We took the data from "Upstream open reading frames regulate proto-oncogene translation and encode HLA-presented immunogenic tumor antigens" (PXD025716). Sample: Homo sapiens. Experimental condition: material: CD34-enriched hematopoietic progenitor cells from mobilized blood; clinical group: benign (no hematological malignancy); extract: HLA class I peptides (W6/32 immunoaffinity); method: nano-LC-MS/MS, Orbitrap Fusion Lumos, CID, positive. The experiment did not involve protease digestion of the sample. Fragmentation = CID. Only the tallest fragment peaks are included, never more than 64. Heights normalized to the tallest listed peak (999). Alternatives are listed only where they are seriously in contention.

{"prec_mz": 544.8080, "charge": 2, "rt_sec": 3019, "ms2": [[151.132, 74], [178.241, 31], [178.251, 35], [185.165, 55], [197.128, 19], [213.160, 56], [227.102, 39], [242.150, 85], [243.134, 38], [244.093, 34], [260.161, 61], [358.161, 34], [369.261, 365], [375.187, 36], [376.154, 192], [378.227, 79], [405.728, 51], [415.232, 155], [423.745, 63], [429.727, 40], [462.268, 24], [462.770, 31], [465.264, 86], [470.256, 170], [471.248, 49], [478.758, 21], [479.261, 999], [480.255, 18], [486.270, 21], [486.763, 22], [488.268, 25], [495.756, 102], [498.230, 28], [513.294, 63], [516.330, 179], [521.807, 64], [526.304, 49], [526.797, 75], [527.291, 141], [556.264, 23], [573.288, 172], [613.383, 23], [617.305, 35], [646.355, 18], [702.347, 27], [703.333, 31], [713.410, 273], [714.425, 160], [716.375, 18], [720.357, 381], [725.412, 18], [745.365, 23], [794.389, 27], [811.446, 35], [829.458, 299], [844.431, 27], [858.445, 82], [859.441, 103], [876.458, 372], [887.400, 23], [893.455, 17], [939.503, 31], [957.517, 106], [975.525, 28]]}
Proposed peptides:
1) IVRFPTDQL	0.99
Molecular formula: C50H81N13O14
Precursor error: -1.1 ppm
Intensity explained: 68%
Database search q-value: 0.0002
Source protein: Myeloperoxidase (MPO, P05164)
Residues: 234-242
Taxon: Homo sapiens
Precursor neutral mass: 1087.601 Da
Interpreted peaks: [(185.165, "a2"), (213.160, "b2"), (242.150, "y2-H2O"), (243.134, "y2-NH3"), (244.093, "int(DQ)"), (260.161, "y2"), (358.161, "y3-NH3"), (369.261, "b3"), (375.187, "y3"), (415.232, "b7(2+)"), (429.727, "y7-H2O(2+)"), (470.256, "b8-H2O(2+)"), (479.261, "b8(2+)"), (488.268, "y8(2+)"), (516.330, "b4"), (556.264, "y5-NH3"), (573.288, "y5"), (613.383, "b5"), (702.347, "y6-H2O"), (703.333, "y6-NH3"), (714.425, "b6"), (720.357, "y6"), (811.446, "b7-H2O"), (829.458, "b7"), (858.445, "y7-H2O"), (876.458, "y7"), (939.503, "b8-H2O"), (957.517, "b8"), (975.525, "y8")]